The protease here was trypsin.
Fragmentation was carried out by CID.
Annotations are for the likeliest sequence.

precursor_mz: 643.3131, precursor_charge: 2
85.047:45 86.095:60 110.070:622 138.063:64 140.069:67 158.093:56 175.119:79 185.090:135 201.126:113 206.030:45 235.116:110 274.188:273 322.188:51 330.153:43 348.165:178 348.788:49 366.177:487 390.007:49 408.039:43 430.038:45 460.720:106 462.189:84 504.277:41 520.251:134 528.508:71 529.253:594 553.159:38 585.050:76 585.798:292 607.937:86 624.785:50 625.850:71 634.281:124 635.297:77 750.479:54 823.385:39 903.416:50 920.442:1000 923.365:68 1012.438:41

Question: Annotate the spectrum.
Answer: 175.119 = y1 | 274.188 = y2 | 823.385 = y7 | 920.442 = y8 | 460.720 = y8^2 | 529.253 = y9^2 | 585.798 = y10^2 | 366.177 = b3 | 1012.438 = b9 | 158.093 = y1-NH3 | 903.416 = y8-NH3 | 520.251 = y9-H2O^2 | 348.165 = b3-H2O | 201.126 = a2 | 86.095 = imm. L/I | 110.070 = imm. H

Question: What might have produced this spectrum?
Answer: DLHPSGFEEVR
Posterior probability: 99%

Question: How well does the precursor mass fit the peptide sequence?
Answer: The expected m/z is 643.3122, making the error +1.4 ppm.

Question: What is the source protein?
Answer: Large ribosomal subunit protein eL32 (rpl32, I3R7P2), residues 170 to 180.